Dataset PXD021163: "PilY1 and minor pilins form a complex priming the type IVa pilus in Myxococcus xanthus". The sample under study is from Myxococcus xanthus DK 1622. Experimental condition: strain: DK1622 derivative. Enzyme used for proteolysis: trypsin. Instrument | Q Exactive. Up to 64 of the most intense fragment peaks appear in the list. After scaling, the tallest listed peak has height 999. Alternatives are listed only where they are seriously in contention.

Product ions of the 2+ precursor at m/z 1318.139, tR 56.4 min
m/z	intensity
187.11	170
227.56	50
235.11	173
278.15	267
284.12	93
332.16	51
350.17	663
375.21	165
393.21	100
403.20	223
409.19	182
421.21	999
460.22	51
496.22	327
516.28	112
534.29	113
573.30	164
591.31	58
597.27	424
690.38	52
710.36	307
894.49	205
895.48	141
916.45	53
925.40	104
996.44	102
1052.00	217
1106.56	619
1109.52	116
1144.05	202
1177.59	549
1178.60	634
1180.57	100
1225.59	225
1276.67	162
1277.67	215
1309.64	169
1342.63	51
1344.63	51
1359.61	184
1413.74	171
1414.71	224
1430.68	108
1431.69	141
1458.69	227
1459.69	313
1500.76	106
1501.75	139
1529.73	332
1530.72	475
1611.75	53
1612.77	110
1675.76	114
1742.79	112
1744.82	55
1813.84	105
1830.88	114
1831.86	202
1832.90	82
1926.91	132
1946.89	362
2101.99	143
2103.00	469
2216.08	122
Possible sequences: {"SVYAIGVDSDQSHVAPDAILTSMMK": 0.99}
Modified residues: none | Monoisotopic mass: 2634.2669 Da | Matched intensity: 71% | Source protein: Lipoprotein, BMP family (MXAN_5711, Q1D0H4) | Location: 292-316 | Species: Myxococcus xanthus | Neutral mass: 2634.263 Da | Order not shown by the fragments: S1-V2, S9-Q11, P16-D17, A18-I19, M24-K25
Assigned peaks:
y2 +MK: 278.15
y3 +M: 409.19
y4 +S: 496.22
y5 +T: 597.27
y6 +L: 710.36
y8 +AI: 894.49
y10 +PD: 1106.56
y11 +A: 1177.59
y12 +V: 1276.67
y13 +H: 1413.74
y14 +S: 1500.76
y17 +SDQ: 1830.88
y20 +GVD: 2101.99
b2 +SV: 187.11
b3 +Y: 350.17
b4 +A: 421.21
b5 +I: 534.29
b6 +G: 591.31
b7 +V: 690.38
b13: 1359.61
b14 +V: 1458.69
b15 +A: 1529.73
y17-NH3: 1813.84
b3-H2O: 332.16
b4-H2O: 403.20
b5-H2O: 516.28
b6-H2O: 573.30
a4: 393.21
p-NH3++: 1309.64
internal YA: 235.11
internal APD: 284.12
y11 13C: 1178.60
y12 13C: 1277.67
b14 13C: 1459.69
b15 13C: 1530.72
y17 13C: 1831.86